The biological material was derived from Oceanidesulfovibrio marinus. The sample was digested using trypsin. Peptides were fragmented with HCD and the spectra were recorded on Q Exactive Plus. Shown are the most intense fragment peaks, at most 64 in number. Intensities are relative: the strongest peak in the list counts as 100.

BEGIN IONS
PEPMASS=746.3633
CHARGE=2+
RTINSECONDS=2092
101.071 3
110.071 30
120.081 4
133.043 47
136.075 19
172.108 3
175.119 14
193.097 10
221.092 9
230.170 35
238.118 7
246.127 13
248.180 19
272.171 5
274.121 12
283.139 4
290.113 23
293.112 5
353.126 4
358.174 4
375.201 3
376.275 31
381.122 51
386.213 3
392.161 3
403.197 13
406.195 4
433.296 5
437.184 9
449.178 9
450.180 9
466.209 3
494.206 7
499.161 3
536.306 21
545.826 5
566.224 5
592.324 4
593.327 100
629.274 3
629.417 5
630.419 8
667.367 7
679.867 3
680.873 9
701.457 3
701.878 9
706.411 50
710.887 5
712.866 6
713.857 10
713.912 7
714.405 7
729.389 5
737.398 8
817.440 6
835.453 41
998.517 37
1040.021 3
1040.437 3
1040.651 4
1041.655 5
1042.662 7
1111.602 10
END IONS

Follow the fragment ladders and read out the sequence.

A precursor at m/z 746.3633 with charge 2+ means a neutral mass of 1490.712 Da.

Take water plus a proton (19.018) as the start and read the y series from the C-terminus:
y1 376.275: +357.257 = K(+229.16)
y2 536.306: +160.031 = C(+57.02)
y3 593.327: +57.021 = G
y4 706.411: +113.084 = L/I
y5 835.453: +129.042 = E
y6 998.517: +163.064 = Y
y7 1111.602: +113.085 = L/I
Subtracting the last y ion from MH+: 380.12 = residues not identified by this step

From the N-terminus, the b series, with one proton (1.007) as its origin:
b2 221.092: +220.085 = a gap, perhaps G + Y
b3 381.122: +160.030 = C(+57.02)
b4 494.206: +113.084 = L/I

So far the sequence reads [220.085 Da]C[Carbamidomethyl]LYELGC[Carbamidomethyl]K[TMT6plex], with masses in place of the unread parts. Any L could be I.

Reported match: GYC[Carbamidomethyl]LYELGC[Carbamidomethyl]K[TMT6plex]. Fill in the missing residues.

The gap of 220.085 is GY, calculated 220.085.
Calculated mass 1490.710 Da; observed 1490.712 Da.

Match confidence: very strong
Fragment ions: imm C(cam) (133.043); imm Y (136.075); a2 (193.097); b2 (221.092); tag ion (230.170); int. C[Carbamidomethyl]L-CO (246.127); int. C[Carbamidomethyl]L (274.121); int. YE (293.112); a3 (353.126); y1 (376.275); b3 (381.122); int. LYE (406.195); int. YC[Carbamidomethyl]L (437.184); a4 (466.209); b4 (494.206); y2 (536.306); int. C[Carbamidomethyl]LYE (566.224); y3 (593.327); y4 (706.411); y5-H2O (817.440); y5 (835.453); y6 (998.517); y7 (1111.602)